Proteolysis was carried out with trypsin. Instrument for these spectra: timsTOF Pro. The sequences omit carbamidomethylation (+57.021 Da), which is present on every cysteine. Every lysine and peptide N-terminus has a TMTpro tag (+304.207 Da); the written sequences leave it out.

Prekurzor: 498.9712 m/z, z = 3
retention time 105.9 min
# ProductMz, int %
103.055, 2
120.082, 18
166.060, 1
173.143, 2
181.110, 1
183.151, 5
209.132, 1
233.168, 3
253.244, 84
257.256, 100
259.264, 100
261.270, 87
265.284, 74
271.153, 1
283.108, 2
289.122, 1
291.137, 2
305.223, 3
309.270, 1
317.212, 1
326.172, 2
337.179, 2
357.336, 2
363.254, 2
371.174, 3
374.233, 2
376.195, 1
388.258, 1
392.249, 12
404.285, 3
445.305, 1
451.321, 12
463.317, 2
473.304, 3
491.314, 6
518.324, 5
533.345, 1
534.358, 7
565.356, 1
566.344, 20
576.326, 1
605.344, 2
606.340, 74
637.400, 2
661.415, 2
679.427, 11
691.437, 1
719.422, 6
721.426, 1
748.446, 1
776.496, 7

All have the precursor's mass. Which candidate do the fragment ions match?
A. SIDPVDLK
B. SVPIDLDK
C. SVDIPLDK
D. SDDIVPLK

Answer: C

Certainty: confident, 99%
Annotated peaks:
606.340,b3
566.344,y2
392.249,b1
451.321,y1
679.427,y3
776.496,y4
491.314,b2
719.422,b4
473.304,b2-H2O
463.317,a2
661.415,y3-H2O
326.172,internal DIP